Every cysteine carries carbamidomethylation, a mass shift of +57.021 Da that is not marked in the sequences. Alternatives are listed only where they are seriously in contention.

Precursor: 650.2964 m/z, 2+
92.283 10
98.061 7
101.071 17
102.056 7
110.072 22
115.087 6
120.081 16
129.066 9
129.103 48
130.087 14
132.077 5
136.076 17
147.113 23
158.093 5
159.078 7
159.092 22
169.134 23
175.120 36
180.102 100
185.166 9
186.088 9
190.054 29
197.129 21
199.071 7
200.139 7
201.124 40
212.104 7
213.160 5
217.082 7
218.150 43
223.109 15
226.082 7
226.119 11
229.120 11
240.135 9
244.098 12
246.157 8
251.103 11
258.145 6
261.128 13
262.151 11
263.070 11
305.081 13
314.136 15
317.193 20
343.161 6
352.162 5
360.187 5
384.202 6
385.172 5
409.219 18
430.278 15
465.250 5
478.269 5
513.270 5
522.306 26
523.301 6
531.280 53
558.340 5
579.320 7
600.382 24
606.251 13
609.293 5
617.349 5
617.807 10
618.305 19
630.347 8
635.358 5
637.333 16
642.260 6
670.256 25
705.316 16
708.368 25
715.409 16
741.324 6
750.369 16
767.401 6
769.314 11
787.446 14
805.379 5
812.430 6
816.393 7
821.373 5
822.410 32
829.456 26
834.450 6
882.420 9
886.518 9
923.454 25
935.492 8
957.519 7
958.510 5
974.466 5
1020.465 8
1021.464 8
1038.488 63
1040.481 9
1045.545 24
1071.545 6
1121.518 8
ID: [Acetyl]-M[Oxidation]DIDHVPTDAK [secure, 99%]
Mass error: -2.3 ppm
Cleavages seen: 8 of 10
Source protein: DNA-directed RNA polymerases I, II, and III subunit RPABC1 (FUG_LOCUS462798, A0A2H3G3N8)
Location: 1-11
Species: Gibberella zeae
Measured neutral mass: 1298.578 Da
Order not shown by the fragments: P7-D9
What each peak is: y5 at 531.280; y1-H2O at 129.103; y2 at 218.150; y2-NH3 at 201.124; b1 at 190.054; b5 at 670.256; y1 at 147.113; imm H at 110.072; y7-NH3 at 750.369; int PTD at 314.136; y1-NH3 at 130.087; b2 at 305.081; b5-CH4SO at 606.251; b6 at 769.314; y8 at 882.420; y6 at 630.347; y2-H2O at 200.139; a6 at 741.324; y7++ at 384.202; y7 at 767.401; a5 at 642.260; int PTDA at 385.172; int DHV at 352.162; y5-H2O at 513.270

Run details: The sample was sourced from Fusarium graminearum. The sample: extract: stress granule-enriched fraction. Enzyme used for proteolysis: trypsin. Note that the instrument was Q Exactive.